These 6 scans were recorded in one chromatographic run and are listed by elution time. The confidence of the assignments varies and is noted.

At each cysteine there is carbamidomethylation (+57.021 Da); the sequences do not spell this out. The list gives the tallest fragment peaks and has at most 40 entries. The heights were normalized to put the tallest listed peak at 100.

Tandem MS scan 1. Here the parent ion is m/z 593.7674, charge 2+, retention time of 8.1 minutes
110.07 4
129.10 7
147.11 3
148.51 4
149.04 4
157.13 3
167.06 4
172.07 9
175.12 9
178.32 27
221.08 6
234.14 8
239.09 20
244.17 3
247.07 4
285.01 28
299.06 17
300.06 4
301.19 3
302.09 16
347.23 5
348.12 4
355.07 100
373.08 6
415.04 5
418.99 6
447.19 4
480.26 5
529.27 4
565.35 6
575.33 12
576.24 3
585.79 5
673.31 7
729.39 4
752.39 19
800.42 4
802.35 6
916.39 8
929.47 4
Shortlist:
1. GNVNETEMHR 90%
PTMs: none
Annotation: 175.12 y1, 673.31 y5, 802.35 y6, 916.39 y7, 172.07 b2, 110.07 Imm-H

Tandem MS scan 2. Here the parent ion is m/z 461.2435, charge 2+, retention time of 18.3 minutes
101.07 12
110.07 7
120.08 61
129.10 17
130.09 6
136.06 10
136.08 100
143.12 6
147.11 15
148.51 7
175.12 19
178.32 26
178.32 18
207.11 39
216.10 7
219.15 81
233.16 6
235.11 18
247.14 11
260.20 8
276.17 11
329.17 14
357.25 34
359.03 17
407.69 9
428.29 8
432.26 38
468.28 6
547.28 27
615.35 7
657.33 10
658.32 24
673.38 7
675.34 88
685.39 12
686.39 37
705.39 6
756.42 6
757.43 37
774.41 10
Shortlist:
1. FVQDGVTR 95%
PTMs: none
Annotation: 175.12 y1, 276.17 y2, 432.26 y4, 547.28 y5, 675.34 y6, 774.41 y7, 247.14 b2, 657.33 y6-H2O, 658.32 y6-NH3, 329.17 y6-H2O^2, 219.15 a2, 101.07 Imm-Q, 120.08 Imm-F

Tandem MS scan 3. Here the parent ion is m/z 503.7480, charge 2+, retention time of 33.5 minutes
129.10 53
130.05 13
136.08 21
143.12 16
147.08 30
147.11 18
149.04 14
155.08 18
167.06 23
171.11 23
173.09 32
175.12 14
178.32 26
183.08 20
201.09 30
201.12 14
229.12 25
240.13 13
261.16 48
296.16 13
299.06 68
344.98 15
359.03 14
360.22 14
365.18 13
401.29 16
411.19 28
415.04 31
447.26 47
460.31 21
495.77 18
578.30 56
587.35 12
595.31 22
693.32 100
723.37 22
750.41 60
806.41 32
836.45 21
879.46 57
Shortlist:
1. EALDMSVNK 99%
PTMs: none
Annotation: 147.11 y1, 261.16 y2, 360.22 y3, 447.26 y4, 578.30 y5, 693.32 y6, 806.41 y7, 201.09 b2, 129.10 y1-H2O, 183.08 b2-H2O, 296.16 b3-H2O, 411.19 b4-H2O, 173.09 a2

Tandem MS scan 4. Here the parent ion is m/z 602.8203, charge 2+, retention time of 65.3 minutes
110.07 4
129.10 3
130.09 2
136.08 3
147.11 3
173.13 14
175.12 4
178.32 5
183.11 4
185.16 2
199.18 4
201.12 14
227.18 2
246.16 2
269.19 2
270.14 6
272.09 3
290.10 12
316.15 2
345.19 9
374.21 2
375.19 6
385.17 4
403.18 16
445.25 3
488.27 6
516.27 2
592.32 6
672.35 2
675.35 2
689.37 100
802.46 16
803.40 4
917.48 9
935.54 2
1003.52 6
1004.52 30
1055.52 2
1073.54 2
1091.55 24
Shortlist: unassigned

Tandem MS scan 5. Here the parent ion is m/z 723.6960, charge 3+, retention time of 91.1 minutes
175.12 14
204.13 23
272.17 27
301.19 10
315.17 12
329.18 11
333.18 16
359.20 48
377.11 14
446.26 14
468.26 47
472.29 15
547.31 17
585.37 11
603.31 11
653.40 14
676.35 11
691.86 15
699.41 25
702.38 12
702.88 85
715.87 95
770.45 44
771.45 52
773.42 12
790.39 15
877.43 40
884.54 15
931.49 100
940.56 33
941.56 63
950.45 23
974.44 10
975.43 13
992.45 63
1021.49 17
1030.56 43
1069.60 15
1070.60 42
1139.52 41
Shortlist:
1. ASGIKPVYDVFDSNETLEGK 90%
2. ATGVKPVYDVFDSNETLEGK 10%
PTMs: none
Annotation (top candidate): 204.13 y2, 333.18 y3, 446.26 y4, 547.31 y5, 676.35 y6, 790.39 y7, 877.43 y8, 992.45 y9, 1139.52 y10, 329.18 b4, 653.40 b7, 931.49 b9, 1030.56 b10, 315.17 y3-H2O, 974.44 y9-H2O, 975.43 y9-NH3, 301.19 a4

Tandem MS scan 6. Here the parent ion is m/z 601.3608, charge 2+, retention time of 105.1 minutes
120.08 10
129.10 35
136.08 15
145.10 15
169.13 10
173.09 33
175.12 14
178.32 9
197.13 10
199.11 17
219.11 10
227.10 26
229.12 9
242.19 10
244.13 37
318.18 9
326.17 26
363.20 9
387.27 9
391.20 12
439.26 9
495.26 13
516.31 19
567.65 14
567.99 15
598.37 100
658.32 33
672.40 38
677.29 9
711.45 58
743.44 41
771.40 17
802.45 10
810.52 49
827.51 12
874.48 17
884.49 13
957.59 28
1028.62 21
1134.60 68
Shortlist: unknown
Seems to contain ions of: TAAFVLPVLNR/2 at m/z 600.86, with 173.09 b2, 175.12 y1, 244.13 b3, 391.20 b4, 598.37 y5, 711.45 y6, 810.52 y7, 957.59 y8, 1028.62 y9

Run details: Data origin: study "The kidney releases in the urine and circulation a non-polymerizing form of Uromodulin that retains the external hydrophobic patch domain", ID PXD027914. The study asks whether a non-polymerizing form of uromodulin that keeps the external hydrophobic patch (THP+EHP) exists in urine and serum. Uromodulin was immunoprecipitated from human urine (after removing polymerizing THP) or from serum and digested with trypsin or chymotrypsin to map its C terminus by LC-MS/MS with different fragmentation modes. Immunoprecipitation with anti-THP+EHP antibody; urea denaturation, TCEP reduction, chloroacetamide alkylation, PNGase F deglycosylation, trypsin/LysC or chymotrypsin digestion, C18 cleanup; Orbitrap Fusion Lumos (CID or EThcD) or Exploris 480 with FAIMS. The sample: organism: Homo sapiens; method: Orbitrap Fusion Lumos, trypsin digest, EThcD. Enzyme: trypsin. Peptides were fragmented with HCD.